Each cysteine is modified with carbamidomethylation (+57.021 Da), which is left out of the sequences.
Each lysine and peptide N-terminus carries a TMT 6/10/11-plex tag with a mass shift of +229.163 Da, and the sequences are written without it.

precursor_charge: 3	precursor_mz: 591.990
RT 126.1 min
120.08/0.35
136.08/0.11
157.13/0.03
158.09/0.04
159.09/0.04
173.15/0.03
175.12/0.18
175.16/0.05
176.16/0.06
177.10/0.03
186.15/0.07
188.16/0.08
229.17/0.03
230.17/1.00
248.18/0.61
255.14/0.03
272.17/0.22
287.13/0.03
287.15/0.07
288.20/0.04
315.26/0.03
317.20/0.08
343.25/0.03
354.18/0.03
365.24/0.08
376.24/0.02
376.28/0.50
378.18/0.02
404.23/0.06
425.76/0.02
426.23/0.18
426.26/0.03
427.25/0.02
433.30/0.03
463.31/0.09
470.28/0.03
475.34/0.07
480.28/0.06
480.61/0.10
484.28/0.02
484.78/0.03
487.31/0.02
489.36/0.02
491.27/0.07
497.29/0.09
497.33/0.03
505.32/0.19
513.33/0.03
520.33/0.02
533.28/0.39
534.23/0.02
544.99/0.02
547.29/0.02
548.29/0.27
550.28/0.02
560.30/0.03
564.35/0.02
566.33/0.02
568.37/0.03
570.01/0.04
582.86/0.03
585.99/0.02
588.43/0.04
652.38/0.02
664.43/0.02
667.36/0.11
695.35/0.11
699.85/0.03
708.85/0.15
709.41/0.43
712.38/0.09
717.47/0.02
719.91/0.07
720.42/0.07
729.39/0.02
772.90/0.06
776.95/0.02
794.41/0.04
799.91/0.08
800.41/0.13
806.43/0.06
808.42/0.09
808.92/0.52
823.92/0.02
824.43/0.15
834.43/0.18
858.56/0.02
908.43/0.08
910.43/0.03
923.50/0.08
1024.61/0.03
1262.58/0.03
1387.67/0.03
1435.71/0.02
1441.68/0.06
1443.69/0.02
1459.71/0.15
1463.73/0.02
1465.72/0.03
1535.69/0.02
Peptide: SSSGFRVDGFEK (confidence 0.99)
Modified residues: only the fixed ones
Formula: C73[13C]8H126N18[15N]2O24
Backbone bonds with an ion: 11 of 11
Order not shown by the fragments: none
Peak assignments: 120.08 -> immonium F, 230.17 -> cleaved tag, 317.20 -> b1, 376.24 -> a2, 376.28 -> y1, 404.23 -> b2, 426.23 -> b6^2, 487.31 -> y2-H2O, 491.27 -> b3, 505.32 -> y2, 533.28 -> b8^2, 548.29 -> b4, 585.99 -> prec-H2O^3, 652.38 -> y3, 667.36 -> a5, 695.35 -> b5, 699.85 -> b11^2, 709.41 -> y4, 729.39 -> y11^2, 824.43 -> y5, 834.43 -> b6-NH3, 923.50 -> y6

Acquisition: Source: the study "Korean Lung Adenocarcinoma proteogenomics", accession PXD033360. The sample material stems from Homo sapiens. Recorded for this sample: material: lung tissue; clinical group: never-smoker lung adenocarcinoma without EGFR or ALK alteration; extract: tryptic peptides, high-pH reversed-phase fraction, global proteome; fraction: 23. Digestion: trypsin. MS/MS on Q Exactive, fragmentation by HCD.